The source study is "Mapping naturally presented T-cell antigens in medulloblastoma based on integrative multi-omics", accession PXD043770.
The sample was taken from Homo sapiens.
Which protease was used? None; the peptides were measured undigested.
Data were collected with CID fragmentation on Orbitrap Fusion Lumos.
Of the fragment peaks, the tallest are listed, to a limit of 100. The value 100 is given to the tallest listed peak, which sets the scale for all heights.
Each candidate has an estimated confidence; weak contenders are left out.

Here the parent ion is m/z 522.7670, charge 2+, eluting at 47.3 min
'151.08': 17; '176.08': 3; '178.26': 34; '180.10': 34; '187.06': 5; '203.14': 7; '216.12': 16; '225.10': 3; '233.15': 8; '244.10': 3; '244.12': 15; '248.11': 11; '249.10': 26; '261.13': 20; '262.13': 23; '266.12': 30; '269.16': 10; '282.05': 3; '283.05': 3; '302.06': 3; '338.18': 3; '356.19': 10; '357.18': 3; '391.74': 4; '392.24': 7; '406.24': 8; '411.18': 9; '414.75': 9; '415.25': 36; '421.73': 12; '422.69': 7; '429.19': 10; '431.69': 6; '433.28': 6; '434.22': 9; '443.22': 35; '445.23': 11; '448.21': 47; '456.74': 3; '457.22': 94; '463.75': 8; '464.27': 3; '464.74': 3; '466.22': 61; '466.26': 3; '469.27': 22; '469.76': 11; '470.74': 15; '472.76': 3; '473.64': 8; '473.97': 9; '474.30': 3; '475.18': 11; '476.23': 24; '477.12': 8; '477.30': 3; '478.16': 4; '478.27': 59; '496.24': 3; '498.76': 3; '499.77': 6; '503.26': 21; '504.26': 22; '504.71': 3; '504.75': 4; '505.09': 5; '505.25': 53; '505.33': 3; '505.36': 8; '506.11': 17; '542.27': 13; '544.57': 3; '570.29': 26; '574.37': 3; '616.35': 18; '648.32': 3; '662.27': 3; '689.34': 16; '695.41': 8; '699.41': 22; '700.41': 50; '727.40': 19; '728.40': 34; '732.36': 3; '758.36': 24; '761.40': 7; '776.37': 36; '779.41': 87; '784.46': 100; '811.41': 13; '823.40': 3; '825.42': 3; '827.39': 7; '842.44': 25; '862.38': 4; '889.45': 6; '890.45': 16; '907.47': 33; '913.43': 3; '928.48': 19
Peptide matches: {"HQYIFSHI": 0.99}
Modifications: none
Elemental formula: C50H69N13O12
Calculated monoisotopic mass: 1043.5189 Da
Bond coverage: 7 of 7
Organism: Homo sapiens
Neutral mass: 1043.519 Da
Assigned peaks:
mz,ion
269.16,y2
356.19,y3
503.26,y4
616.35,y5
779.41,y6
907.47,y7
266.12,b2
429.19,b3
542.27,b4
689.34,b5
776.37,b6
913.43,b7
457.22,b7^2
338.18,y3-H2O
761.40,y6-H2O
889.45,y7-H2O
890.45,y7-NH3
445.23,y7-H2O^2
248.11,b2-H2O
249.10,b2-NH3
411.18,b3-H2O
758.36,b6-H2O
448.21,b7-H2O^2